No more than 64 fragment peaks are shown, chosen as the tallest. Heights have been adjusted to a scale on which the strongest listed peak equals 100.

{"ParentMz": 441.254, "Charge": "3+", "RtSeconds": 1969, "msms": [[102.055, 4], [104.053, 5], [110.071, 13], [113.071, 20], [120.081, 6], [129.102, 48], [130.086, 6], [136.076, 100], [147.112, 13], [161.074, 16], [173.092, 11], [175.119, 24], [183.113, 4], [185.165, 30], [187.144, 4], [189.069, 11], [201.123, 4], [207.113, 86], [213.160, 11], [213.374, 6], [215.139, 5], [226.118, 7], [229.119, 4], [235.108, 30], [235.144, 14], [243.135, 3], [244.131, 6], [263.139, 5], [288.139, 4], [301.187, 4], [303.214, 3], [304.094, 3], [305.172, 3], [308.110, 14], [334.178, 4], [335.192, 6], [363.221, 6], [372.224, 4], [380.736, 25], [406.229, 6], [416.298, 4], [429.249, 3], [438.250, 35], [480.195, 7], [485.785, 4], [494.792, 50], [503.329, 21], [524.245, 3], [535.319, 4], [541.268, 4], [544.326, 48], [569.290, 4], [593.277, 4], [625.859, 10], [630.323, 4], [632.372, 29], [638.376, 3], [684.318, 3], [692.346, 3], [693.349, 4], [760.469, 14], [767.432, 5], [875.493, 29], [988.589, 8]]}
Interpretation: AVEYVKEVRTK 80%; else AVYEVKEVRTK 20%
The order of two neighbouring residues is in doubt.
Measured neutral mass: 1320.740 Da
Annotation, assuming the first: 102.055 imm. E, 129.102 y(1)-H2O, 130.086 y(1)-NH3, 136.076 imm. Y, 147.112 y(1), 372.224 y(6)-NH3(2+), 380.736 y(6)(2+), 503.329 y(4), 625.859 y(10)(2+), 632.372 y(5), 760.469 y(6)

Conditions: Derived from Maribacter sp. MAR_2009_72. Sample conditions: strain: MAR_2009_72 (DSM 29384); material: cells; medium: HaHa_100V with 0.3 g/L casamino acids; treatment: galactose; dose: 2 g/L; time: harvest at OD600 0.25. Digestion was done with trypsin. The instrument in this experiment was Q Exactive HF; ions were fragmented by HCD.